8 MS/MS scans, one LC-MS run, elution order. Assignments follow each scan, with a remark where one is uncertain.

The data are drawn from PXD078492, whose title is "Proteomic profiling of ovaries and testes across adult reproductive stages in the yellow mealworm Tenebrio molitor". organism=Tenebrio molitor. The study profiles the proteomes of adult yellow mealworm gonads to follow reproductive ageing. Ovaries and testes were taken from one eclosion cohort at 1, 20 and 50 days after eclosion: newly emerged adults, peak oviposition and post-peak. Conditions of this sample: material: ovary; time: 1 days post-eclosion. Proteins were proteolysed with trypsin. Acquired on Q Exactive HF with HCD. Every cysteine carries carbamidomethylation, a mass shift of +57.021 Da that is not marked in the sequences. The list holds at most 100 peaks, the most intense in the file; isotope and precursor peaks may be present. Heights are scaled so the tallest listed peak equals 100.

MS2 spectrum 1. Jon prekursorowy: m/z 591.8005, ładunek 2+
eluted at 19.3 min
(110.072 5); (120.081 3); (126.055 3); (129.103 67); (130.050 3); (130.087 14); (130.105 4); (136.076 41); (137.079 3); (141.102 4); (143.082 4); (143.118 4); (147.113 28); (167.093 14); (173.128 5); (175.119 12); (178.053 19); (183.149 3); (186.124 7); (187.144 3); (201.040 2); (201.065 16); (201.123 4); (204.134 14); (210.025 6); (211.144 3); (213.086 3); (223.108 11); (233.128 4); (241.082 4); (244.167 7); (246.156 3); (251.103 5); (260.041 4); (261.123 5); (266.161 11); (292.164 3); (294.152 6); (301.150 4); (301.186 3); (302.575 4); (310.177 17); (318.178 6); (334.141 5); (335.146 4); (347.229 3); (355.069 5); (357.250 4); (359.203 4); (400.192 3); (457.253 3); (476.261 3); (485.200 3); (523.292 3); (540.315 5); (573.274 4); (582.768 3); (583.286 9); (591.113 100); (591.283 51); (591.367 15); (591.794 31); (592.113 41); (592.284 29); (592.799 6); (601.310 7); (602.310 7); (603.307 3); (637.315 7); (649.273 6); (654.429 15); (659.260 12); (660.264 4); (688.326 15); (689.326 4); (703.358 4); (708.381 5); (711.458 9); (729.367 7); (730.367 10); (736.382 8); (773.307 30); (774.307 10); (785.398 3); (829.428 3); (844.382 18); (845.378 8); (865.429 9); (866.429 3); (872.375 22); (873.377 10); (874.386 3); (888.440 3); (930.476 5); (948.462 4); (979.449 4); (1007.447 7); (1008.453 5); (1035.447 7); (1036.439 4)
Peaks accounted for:
- y1-H2O, 129.103
- immonium Y, 136.076
- y1, 147.113
- y2, 204.134
- y1-NH3, 130.087
- b7, 865.429
- prec-NH3++, 583.286
- b6, 736.382
- b5, 637.315
- y2-H2O, 186.124
- y3, 318.178
- y1-H2O 13C, 130.105
- y3-NH3, 301.150
- b7 13C, 866.429
- immonium Y 13C, 137.079
Rank 1: RYSMVVENGK (prob. 80%)

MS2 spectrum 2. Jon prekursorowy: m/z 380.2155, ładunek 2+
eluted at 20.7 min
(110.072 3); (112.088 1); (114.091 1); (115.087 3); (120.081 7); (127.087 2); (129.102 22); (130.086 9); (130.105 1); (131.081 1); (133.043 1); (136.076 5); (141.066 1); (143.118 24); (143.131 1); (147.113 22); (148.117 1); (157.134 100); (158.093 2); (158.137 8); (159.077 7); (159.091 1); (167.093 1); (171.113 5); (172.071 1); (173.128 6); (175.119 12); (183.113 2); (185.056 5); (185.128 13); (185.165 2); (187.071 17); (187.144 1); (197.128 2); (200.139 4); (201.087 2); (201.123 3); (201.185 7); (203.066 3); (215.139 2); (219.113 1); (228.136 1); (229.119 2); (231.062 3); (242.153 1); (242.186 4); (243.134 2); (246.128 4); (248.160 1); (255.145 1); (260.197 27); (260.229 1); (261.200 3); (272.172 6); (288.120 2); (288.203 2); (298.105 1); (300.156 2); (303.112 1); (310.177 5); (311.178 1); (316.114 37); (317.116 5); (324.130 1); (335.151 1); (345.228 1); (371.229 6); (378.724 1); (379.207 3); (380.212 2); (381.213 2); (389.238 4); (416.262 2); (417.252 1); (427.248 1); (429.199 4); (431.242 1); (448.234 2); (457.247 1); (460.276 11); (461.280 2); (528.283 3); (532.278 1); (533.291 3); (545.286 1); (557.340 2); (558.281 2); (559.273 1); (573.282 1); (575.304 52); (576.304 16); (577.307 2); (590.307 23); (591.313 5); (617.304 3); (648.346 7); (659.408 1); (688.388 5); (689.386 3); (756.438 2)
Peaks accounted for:
- a2, 157.134
- y5, 575.304
- DAE internal, 316.114
- y2, 260.197
- y1-H2O, 129.102
- y1, 147.113
- DA internal, 187.071
- y5 13C, 576.304
- b2, 185.128
- y4, 460.276
- y1-NH3, 130.086
- a2 13C, 158.137
- DA-CO internal, 159.077
- y3-H2O, 371.229
- DAE internal 13C, 317.116
- y6, 688.388
- IDAE internal, 429.199
- y2-H2O, 242.186
- y3, 389.238
- y2 13C, 261.200
- ID-CO internal, 201.123
- y6 13C, 689.386
- ID internal, 229.119
- y4 13C, 461.280
- b3, 300.156
- AE internal, 201.087
- y5-NH3, 558.281
- y5 13C2, 577.307
- EL-CO internal, 215.139
- EL internal, 243.134
- y1 13C, 148.117
- y1-H2O 13C, 130.105
- DAE-H2O internal, 298.105
Rank 1: AIDAELK (prob. 95%)
Organism: Tenebrio molitor

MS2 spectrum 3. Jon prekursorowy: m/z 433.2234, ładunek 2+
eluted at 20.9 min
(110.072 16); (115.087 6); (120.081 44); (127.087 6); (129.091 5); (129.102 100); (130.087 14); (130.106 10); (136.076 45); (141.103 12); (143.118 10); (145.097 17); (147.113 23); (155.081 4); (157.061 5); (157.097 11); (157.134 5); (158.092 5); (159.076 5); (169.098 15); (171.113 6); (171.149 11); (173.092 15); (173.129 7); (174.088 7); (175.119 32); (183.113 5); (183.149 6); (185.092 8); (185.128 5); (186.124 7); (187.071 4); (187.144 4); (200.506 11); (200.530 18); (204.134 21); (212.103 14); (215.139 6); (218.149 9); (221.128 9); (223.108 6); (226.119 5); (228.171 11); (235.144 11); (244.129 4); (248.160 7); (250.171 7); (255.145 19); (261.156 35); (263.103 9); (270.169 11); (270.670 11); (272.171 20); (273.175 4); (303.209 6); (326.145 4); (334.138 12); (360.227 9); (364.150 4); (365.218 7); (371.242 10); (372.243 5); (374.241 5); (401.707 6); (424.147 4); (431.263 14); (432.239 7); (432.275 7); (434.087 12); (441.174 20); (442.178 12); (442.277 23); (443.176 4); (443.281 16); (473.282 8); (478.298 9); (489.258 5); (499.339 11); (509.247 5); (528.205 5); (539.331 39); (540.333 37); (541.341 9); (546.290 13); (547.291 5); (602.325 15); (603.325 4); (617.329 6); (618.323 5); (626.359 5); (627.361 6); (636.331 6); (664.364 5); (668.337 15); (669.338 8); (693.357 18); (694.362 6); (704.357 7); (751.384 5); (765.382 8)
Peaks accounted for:
- y1-H2O, 129.102
- immonium F, 120.081
- y1, 147.113
- y1-NH3, 130.087
- y1-H2O 13C, 130.106
- y2, 218.149
- y4, 478.298
- a2, 174.088
- y3, 365.218
- y6, 664.364
- y7, 751.384
Rank 1: NSGELFAK (prob. 90%)
Organism: Tenebrio molitor
Likely co-fragmented peptide: KVPNNDSPAVPR (3+, m/z 431.90): y1 175.119, b2 228.171, y2 272.171, y3 371.242, y4 442.277, y5 539.331, y6 626.359, b6 668.337

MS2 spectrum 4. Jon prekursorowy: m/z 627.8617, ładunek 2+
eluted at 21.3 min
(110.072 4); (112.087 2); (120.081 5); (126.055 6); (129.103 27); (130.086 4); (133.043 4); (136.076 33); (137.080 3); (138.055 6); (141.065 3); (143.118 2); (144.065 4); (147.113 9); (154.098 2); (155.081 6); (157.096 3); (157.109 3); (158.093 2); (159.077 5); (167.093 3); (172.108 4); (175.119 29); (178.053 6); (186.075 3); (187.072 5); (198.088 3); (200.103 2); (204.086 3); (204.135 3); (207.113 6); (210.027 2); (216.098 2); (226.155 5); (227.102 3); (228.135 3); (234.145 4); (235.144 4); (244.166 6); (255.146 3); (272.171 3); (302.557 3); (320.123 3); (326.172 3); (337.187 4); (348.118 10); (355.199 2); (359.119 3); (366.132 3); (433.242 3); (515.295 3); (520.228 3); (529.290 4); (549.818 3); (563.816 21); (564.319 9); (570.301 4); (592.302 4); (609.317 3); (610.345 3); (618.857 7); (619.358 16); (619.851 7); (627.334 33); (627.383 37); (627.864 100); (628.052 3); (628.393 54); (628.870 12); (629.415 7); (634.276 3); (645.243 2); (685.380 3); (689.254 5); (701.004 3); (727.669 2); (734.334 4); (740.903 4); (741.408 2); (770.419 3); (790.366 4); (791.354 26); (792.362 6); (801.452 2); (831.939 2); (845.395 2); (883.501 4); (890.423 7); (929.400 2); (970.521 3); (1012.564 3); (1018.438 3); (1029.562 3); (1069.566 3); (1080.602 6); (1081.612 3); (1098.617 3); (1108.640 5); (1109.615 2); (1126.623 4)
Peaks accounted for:
- prec++, 627.864
- y1, 175.119
- y9++, 563.816
- prec-NH3++, 619.358
- y9++ 13C, 564.319
- prec-H2O++, 618.857
- b9, 1080.602
- b2, 226.155
- y7-NH3, 883.501
- b3-H2O, 337.187
- y9, 1126.623
- b9 13C, 1081.612
- y8++, 515.295
- PEV internal, 326.172
- y8, 1029.562
- y1-H2O, 157.109
- y6, 801.452
- b3, 355.199
- immonium R-NH3, 112.087
- y1-NH3, 158.093
Rank 1: KPEVVEEIRR (prob. 65%)
Likely co-fragmented peptide: GEGELSLHTANK (2+, m/z 628.32): y1 147.113, b2 187.072, y4 433.242, y5 570.301, y7 770.419, y10 1069.566

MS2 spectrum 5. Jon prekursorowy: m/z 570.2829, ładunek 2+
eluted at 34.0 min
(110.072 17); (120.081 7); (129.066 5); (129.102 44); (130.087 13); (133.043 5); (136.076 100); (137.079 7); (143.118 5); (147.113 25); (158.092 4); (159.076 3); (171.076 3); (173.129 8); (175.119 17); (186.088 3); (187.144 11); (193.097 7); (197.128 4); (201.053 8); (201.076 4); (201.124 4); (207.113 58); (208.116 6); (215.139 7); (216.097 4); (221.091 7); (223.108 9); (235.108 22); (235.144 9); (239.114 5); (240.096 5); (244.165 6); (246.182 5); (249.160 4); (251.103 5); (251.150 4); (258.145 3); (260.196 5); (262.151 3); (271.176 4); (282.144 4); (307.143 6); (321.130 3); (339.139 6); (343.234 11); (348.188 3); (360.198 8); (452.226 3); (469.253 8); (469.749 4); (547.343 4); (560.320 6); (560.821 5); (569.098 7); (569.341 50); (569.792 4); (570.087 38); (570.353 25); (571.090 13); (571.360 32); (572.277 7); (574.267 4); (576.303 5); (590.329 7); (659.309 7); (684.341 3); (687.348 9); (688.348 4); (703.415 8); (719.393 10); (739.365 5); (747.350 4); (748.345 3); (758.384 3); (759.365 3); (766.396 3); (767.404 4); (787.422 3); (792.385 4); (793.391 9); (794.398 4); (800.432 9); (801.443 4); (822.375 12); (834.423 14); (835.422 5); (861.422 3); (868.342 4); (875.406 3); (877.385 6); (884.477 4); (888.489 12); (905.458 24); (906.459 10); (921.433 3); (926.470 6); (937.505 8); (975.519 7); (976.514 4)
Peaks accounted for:
- immonium Y, 136.076
- a2, 207.113
- y1-H2O, 129.102
- y1, 147.113
- y9, 905.458
- b2, 235.108
- y8, 834.423
- y1-NH3, 130.087
- y7, 719.393
- y9 13C, 906.459
- y7++, 360.198
- immonium Y 13C, 137.079
- a2 13C, 208.116
- y8 13C, 835.422
- y2, 246.182
- y5, 547.343
Rank 1: AYADGDSTLVK (prob. 90%)
Organism: Tenebrio molitor
Likely co-fragmented peptide: GEHTEAEGGVYDISNK (3+, m/z 569.26): y3 348.188, y5 576.303, y6 739.365, b9 868.342

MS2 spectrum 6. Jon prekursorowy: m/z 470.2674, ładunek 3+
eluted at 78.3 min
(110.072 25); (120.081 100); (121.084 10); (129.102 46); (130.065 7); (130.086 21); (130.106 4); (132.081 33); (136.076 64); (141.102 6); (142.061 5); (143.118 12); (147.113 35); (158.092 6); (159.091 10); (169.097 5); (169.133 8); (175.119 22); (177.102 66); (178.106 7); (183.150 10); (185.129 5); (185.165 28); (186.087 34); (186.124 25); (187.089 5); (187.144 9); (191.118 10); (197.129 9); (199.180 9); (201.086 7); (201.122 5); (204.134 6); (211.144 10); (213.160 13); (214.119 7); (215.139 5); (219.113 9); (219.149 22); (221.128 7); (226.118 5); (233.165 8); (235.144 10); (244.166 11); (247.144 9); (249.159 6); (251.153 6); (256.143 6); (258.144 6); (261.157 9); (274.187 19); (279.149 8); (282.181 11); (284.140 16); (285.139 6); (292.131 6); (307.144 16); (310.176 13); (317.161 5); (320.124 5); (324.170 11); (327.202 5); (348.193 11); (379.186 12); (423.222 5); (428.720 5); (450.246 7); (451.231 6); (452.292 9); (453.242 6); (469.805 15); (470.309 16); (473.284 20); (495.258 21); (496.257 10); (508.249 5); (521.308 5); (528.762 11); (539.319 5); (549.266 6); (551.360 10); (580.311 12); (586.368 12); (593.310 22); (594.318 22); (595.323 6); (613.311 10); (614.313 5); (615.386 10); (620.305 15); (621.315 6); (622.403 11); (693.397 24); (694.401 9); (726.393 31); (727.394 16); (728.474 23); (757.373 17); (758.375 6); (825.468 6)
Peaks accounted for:
- immonium F, 120.081
- immonium Y, 136.076
- y1-H2O, 129.102
- y1, 147.113
- y5, 594.318
- y4, 495.258
- y1-NH3, 130.086
- y3, 348.193
- PLA internal, 282.181
- y4 13C, 496.257
- immonium F 13C, 121.084
- y2, 261.157
- b2, 258.144
- y5 13C, 595.323
- b3-H2O++, 169.097
- a3, 327.202
- b5-H2O, 521.308
- b5, 539.319
- y1-H2O 13C, 130.106
Rank 1: EKPLALYVFSNK (prob. 85%)
Organism: Tenebrio molitor

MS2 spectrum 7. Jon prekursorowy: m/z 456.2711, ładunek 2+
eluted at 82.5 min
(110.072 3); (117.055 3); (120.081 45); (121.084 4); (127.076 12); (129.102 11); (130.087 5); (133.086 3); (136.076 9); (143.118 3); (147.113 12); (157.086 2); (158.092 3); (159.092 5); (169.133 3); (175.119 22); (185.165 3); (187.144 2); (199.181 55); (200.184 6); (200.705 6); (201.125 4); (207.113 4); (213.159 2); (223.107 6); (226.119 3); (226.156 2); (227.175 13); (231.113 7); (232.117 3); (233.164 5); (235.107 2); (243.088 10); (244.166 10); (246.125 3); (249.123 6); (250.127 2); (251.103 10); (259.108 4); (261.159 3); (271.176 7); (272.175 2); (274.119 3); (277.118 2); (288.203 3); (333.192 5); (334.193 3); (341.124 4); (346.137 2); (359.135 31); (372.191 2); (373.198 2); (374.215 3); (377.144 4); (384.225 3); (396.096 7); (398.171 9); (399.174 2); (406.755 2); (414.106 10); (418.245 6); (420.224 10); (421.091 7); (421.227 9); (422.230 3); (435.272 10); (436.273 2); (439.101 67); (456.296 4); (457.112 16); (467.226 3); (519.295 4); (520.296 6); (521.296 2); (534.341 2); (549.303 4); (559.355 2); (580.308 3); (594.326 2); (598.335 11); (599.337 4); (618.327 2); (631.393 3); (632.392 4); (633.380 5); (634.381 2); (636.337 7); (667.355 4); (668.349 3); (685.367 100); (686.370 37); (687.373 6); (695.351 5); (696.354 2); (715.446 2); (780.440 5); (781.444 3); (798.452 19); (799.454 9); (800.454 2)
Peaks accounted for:
- y5, 685.367
- a2, 199.181
- immonium F, 120.081
- y5 13C, 686.370
- y1, 175.119
- y6, 798.452
- b2, 227.175
- y4, 598.335
- y3, 435.272
- SY internal, 251.103
- y6 13C, 799.454
- immonium Y, 136.076
- SYF internal, 398.171
- y2-NH3, 271.176
- y5 13C2, 687.373
- SY-CO internal, 223.107
- y3-NH3, 418.245
- a2 13C, 200.184
- y6-H2O, 780.440
- FI-CO internal, 233.164
- y4 13C, 599.337
- immonium F 13C, 121.084
- LS internal, 201.125
- y5-H2O, 667.355
- y2, 288.203
- y1-NH3, 158.092
- FI internal, 261.159
- y6-H2O 13C, 781.444
- y3 13C, 436.273
- y6 13C2, 800.454
- SYF internal 13C, 399.174
Rank 1: LLSYFIR (prob. 95%)

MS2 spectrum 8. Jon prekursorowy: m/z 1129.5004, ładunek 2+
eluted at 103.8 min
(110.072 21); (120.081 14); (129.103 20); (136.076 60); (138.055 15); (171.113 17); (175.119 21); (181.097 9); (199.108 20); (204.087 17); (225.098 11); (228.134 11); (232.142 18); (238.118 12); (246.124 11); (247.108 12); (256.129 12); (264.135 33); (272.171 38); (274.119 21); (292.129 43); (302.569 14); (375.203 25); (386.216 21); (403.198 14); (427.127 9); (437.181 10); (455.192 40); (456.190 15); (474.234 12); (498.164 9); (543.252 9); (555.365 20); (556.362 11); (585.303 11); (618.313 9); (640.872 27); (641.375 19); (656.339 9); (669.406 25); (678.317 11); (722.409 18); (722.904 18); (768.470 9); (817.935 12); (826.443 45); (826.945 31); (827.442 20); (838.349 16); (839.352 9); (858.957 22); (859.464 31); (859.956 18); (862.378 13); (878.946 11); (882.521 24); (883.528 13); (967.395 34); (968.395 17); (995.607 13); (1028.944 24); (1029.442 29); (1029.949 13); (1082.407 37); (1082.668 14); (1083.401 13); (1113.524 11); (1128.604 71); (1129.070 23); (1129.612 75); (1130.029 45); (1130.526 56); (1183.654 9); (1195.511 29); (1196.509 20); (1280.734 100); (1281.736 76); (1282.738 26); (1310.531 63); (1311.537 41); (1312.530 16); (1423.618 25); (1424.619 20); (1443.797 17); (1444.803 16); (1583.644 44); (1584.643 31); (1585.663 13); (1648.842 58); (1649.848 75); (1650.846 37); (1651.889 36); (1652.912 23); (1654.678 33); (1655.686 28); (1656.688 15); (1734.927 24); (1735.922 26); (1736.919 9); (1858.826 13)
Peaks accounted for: no assignments
Rank 1: unassigned